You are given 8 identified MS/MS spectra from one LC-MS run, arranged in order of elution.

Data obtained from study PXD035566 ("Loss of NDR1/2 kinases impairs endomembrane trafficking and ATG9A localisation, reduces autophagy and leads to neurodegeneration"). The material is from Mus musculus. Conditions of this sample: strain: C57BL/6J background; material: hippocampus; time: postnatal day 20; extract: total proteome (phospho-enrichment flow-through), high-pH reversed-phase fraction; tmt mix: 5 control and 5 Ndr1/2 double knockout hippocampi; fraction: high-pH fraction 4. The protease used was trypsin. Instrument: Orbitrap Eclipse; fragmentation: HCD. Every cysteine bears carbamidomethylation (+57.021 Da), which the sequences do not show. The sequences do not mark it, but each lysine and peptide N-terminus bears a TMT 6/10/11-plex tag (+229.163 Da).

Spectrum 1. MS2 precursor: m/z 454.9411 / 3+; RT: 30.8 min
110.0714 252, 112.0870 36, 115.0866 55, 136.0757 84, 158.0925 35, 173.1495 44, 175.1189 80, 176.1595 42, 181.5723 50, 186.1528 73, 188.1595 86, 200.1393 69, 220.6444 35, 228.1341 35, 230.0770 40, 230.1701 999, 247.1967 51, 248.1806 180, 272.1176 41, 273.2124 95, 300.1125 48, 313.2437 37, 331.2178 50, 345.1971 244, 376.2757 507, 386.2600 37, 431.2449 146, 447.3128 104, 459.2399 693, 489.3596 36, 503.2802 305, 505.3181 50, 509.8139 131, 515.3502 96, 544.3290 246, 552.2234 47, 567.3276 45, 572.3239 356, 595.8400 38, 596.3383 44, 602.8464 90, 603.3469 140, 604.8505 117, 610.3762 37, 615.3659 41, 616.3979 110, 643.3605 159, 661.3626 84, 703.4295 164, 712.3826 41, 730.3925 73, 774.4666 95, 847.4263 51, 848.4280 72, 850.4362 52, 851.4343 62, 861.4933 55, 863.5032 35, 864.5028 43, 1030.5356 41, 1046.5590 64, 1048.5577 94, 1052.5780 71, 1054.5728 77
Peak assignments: 230.1701 (tag ion), 459.2399 (b2), 376.2757 (y1), 572.3239 (b3), 544.3290 (a3), 345.1971 (b1), 703.4295 (y4-NH3), 643.3605 (b4), 431.2449 (a2), 509.8139 (y7^2+), 616.3979 (y3-NH3), 515.3502 (y2-NH3), 774.4666 (y5-NH3), 730.3925 (b5), 200.1393 (NL-CO internal), 712.3826 (b5-H2O), 615.3659 (a4), 112.0870 (imm(R-NH3)), 228.1341 (NL internal)
Sequences that fit:
* DNLASTRK (confidence 0.99)
Formula: C52[13C]8H105N15[15N]2O18
From protein: Vacuolar protein sorting-associated protein 53 homolog (Vps53, Q8CCB4)
Species: Mus musculus
Observed mass: 1361.801 Da
Residues whose order the peaks leave open: T6-R7

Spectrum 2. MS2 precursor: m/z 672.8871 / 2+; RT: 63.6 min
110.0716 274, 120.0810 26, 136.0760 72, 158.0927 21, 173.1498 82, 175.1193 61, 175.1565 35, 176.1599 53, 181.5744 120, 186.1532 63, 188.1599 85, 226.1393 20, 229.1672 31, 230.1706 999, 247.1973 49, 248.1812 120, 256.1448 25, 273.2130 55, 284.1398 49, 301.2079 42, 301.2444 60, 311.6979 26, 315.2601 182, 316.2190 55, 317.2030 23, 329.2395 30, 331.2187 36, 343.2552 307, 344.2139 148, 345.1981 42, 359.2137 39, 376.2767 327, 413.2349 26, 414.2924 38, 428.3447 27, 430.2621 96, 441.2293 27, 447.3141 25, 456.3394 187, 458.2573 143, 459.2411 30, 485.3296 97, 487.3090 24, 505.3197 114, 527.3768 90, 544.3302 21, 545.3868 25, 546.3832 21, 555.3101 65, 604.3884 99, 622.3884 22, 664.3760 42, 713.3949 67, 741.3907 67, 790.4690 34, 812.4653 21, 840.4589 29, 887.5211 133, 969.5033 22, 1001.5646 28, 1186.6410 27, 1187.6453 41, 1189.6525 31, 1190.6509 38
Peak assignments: 230.1706 (tag ion), 376.2767 (y1), 344.2139 (b1), 458.2573 (b2), 887.5211 (y5), 505.3197 (y2), 604.3884 (y3), 430.2621 (a2), 713.3949 (a4), 741.3907 (b4), 555.3101 (b3), 316.2190 (a1), 664.3760 (precursor-NH3^2+), 790.4690 (y4), 840.4589 (b5), 1001.5646 (y6), 441.2293 (b2-NH3), 487.3090 (y2-H2O), 969.5033 (b6), 812.4653 (a5)
Sequences that fit:
* NNPWVEK (confidence 0.99)
Formula: C56[13C]8H99N13[15N]2O16
From protein: Guanine nucleotide-binding protein G(I)/G(S)/G(O) subunit gamma-13 (Gng13, Q9JMF3)
Species: Mus musculus
Observed mass: 1343.760 Da
Residues whose order the peaks leave open: none

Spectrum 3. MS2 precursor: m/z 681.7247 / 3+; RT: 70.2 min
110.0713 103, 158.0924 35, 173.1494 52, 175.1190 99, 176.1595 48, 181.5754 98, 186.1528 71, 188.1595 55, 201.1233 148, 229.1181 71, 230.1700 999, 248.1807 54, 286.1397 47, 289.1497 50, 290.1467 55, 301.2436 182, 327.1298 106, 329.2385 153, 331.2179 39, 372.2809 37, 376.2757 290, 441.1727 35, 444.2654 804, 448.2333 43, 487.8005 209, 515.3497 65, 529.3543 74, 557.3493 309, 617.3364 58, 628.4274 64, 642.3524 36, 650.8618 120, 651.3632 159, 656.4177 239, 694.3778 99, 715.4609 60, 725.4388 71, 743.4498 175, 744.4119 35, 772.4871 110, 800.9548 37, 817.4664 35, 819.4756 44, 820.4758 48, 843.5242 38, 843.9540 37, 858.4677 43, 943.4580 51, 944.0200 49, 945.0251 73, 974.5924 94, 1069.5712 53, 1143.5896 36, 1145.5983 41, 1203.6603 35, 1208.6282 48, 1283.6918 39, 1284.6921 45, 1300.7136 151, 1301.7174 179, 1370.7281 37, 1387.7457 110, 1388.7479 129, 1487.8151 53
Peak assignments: 230.1700 (tag ion), 444.2654 (b2), 557.3493 (b3), 376.2757 (y1), 656.4177 (b4), 487.8005 (y7^2+), 301.2436 (a1), 1301.7174 (y11 iso1), 743.4498 (b5), 651.3632 (y11^2+ iso1), 329.2385 (b1), 1300.7136 (y11), 201.1233 (SL internal), 1388.7479 (y12 iso1), 650.8618 (y11^2+), 772.4871 (y5-NH3), 1387.7457 (y12), 327.1298 (PGGD internal), 694.3778 (y12^2+), 974.5924 (y7), 529.3543 (a3), 725.4388 (b5-H2O), 229.1181 (DI internal), 515.3497 (y2-NH3), 628.4274 (a4), 715.4609 (y4-NH3), 1069.5712 (b9), 1284.6921 (y11-NH3 iso1), 1283.6918 (y11-NH3), 843.5242 (y6-NH3), 1370.7281 (y12-NH3), 642.3524 (y11-NH3^2+), 441.1727 (PGGDN internal), 1203.6603 (y10)
Sequences that fit:
* VDIVSPGGDNAGSLRK (confidence 0.99)
Formula: C82[13C]8H153N23[15N]2O28
From protein: G protein-regulated inducer of neurite outgrowth 1 (Gprin1, Q3UNH4)
Species: Mus musculus
Observed mass: 2042.152 Da
Residues whose order the peaks leave open: G7-D9, N10-R15

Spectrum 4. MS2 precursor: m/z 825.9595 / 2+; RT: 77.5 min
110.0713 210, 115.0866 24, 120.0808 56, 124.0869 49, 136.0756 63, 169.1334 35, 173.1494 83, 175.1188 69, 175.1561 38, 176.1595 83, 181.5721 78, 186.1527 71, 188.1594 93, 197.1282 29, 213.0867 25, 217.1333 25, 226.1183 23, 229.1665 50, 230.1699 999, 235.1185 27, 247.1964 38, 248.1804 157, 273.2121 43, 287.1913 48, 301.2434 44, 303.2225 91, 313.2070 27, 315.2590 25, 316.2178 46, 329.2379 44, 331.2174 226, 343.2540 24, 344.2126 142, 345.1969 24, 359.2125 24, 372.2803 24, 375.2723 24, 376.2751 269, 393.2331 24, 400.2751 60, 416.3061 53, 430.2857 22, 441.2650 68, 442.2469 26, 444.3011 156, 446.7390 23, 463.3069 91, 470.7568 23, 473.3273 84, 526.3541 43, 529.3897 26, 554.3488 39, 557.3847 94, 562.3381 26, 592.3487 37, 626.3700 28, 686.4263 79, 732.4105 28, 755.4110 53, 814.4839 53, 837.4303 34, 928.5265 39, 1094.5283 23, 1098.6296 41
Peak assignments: 230.1699 (tag ion), 376.2751 (y1), 331.2174 (b1), 444.3011 (b2), 557.3847 (b3), 463.3069 (y2), 303.2225 (a1), 686.4263 (b4), 814.4839 (b5), 416.3061 (a2), 928.5265 (b6), 592.3487 (y3), 837.4303 (y5), 529.3897 (a3), 1094.5283 (y7)
Sequences that fit:
* TLLEQNMESK (confidence 0.99)
Formula: C65[13C]8H125N15[15N]2O23S
Observed mass: 1649.904 Da
Residues whose order the peaks leave open: none

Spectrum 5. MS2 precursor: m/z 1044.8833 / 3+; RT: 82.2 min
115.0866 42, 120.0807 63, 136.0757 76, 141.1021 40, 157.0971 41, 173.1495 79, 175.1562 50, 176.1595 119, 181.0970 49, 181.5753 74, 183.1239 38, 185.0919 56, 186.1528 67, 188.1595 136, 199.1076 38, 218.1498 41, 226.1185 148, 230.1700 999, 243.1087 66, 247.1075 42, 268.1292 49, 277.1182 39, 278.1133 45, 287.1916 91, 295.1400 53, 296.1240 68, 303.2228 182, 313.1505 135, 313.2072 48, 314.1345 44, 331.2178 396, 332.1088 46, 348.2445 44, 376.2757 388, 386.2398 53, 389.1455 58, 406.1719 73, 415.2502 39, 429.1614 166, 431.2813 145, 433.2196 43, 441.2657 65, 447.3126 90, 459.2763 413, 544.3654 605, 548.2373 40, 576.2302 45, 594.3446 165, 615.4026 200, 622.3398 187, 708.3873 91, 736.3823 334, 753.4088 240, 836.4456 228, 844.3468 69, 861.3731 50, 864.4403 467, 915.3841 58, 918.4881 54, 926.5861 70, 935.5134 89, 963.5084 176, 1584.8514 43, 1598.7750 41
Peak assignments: 230.1700 (tag ion), 544.3654 (y3), 864.4403 (b5), 459.2763 (b2), 331.2178 (b1), 376.2757 (y1), 736.3823 (b4), 836.4456 (a5), 615.4026 (y4), 622.3398 (b3), 303.2228 (a1), 963.5084 (b6), 429.1614 (PSED internal), 594.3446 (a3), 226.1185 (PQ internal), 431.2813 (a2), 313.1505 (PQS internal), 708.3873 (a4), 447.3126 (y2), 935.5134 (a6), 136.0757 (imm(Y)), 406.1719 (QYN internal), 926.5861 (y7), 296.1240 (PSE-H2O internal), 243.1087 (NQ internal), 441.2657 (b2-H2O), 120.0807 (imm(F)), 185.0919 (PS internal), 295.1400 (PQS-H2O internal), 181.0970 (PT-H2O internal), 332.1088 (SED internal), 278.1133 (YN internal), 576.2302 (PSEDF internal), 314.1345 (PSE internal), 433.2196 (FER internal), 157.0971 (PS-CO internal), 277.1182 (FE internal), 199.1076 (PT internal)
Sequences that fit:
* TQYNQVPSEDFERAPQSPTLAPAK (confidence 0.90)
Formula: C133[13C]8H220N34[15N]2O44
From protein: Coxsackievirus and adenovirus receptor homolog (Cxadr, P97792)
Species: Mus musculus
Observed mass: 3131.628 Da
Residues whose order the peaks leave open: P7-S17, P18-L20

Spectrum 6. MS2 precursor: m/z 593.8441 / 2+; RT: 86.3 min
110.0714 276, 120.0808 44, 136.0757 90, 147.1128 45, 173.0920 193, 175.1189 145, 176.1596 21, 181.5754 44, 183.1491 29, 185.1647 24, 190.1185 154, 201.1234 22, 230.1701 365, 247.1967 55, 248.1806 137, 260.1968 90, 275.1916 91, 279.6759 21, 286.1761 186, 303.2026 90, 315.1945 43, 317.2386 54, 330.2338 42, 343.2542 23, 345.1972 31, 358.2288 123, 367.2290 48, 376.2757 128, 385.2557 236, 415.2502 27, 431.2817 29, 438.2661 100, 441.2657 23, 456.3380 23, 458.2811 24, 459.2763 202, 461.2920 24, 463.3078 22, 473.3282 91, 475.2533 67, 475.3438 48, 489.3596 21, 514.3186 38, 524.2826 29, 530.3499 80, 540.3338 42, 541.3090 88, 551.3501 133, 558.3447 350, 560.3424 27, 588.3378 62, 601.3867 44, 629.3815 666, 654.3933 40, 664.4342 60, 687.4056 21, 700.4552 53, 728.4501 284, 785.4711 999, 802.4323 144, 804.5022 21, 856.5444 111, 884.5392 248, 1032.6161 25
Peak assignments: 230.1701 (tag ion), 385.2557 (y3), 175.1189 (y1), 802.4323 (b6), 475.2533 (b3), 588.3378 (b4), 560.3424 (a4), 687.4056 (b5)
Sequences that fit:
* GGMIVDPLR (confidence 0.90)
Formula: C49[13C]4H92N13[15N]O14S
From protein: Proteasome inhibitor PI31 subunit (Psmf1, Q8BHL8)
Species: Mus musculus
Observed mass: 1185.674 Da
Residues whose order the peaks leave open: G1-M3, P7-L8

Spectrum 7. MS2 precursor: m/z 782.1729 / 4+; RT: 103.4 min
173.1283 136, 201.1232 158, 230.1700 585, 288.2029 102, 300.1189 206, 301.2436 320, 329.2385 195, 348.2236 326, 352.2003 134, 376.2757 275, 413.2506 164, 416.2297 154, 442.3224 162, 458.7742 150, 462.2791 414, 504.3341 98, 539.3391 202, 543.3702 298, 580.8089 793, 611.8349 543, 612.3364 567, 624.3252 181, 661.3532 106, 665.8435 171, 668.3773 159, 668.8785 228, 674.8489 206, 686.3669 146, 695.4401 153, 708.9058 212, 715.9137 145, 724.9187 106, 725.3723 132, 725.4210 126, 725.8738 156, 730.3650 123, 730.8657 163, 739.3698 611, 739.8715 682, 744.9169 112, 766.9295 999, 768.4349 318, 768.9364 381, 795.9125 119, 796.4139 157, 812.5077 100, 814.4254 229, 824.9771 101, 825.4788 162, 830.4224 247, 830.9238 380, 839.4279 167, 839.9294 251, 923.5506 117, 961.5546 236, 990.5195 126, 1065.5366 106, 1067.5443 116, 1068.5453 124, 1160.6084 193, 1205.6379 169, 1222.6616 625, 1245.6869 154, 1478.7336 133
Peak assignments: 580.8089 (b8^2+), 739.8715 (b11^2+ iso1), 1222.6616 (y8), 739.3698 (b11^2+), 230.1700 (tag ion), 612.3364 (y8^2+ iso1), 611.8349 (y8^2+), 462.2791 (y5^2+), 768.9364 (y11^2+ iso1), 830.9238 (b13-H2O^2+ iso1), 348.2236 (y3^2+), 768.4349 (y11^2+), 376.2757 (y1), 839.9294 (b13^2+ iso1), 830.4224 (b13-H2O^2+), 814.4254 (b5-NH3), 668.8785 (y9^2+ iso1), 300.1189 (PSD internal), 674.8489 (b10^2+), 539.3391 (y2), 1160.6084 (b8), 624.3252 (b9^2+), 665.8435 (b10-H2O^2+), 1205.6379 (y8-NH3), 839.4279 (b13^2+), 730.8657 (b11-H2O^2+ iso1), 825.4788 (y12^2+ iso1), 668.3773 (y9^2+), 201.1232 (IS internal), 796.4139 (b12^2+ iso1), 416.2297 (b5^2+), 695.4401 (y3), 686.3669 (b4-NH3), 715.9137 (y10-H2O^2+), 173.1283 (IS-CO internal), 352.2003 (b4^2+), 725.4210 (y10^2+ iso1), 730.3650 (b11-H2O^2+), 795.9125 (b12^2+), 923.5506 (y5), 724.9187 (y10^2+), 824.9771 (y12^2+)
Sequences that fit:
* SRTEQLTDSTEISLLPSDIDRYK (confidence 0.99)
Formula: C129[13C]8H227N33[15N]2O47
From protein: Glycerol-3-phosphate dehydrogenase, mitochondrial (Gpd2, Q64521)
Species: Mus musculus
Observed mass: 3124.662 Da
Residues whose order the peaks leave open: S1-E4, L6-D8, P16-D18, I19-D20

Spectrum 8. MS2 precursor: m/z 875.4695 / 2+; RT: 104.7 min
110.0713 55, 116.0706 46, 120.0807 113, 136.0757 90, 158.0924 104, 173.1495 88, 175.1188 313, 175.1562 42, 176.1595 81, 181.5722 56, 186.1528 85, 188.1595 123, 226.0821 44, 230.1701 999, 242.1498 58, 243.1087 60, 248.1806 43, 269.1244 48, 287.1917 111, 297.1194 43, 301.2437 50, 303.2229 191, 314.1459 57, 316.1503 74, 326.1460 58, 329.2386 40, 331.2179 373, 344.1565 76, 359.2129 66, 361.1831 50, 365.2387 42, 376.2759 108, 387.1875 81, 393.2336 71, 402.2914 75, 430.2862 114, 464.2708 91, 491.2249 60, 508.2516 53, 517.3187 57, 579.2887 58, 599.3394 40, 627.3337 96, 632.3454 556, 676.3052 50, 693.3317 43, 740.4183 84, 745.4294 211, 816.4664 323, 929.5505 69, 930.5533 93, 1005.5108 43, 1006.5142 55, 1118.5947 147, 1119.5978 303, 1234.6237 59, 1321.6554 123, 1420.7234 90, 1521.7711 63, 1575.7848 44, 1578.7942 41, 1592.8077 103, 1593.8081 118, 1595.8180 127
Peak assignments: 230.1701 (tag ion), 632.3454 (b4), 331.2179 (b1), 816.4664 (b6), 175.1188 (y1), 745.4294 (b5), 303.2229 (a1), 1118.5947 (y10), 430.2862 (b2), 120.0807 (imm(F)), 158.0924 (y1-NH3), 387.1875 (SDLA internal), 344.1565 (y3-NH3), 402.2914 (a2), 316.1503 (SDL internal), 929.5505 (b7), 491.2249 (y4-NH3), 243.1087 (QN internal), 579.2887 (y5), 242.1498 (LQ internal), 517.3187 (b3), 314.1459 (QNA internal), 508.2516 (y4), 361.1831 (y3), 676.3052 (y6-NH3), 1005.5108 (y9), 693.3317 (y6)
Sequences that fit:
* TVSDLALQNAFGER (confidence 0.99)
Formula: C73[13C]4H125N20[15N]O25
From protein: Prickle-like protein 2 (Prickle2, Q80Y24)
Species: Mus musculus
Observed mass: 1748.924 Da
Residues whose order the peaks leave open: G12-E13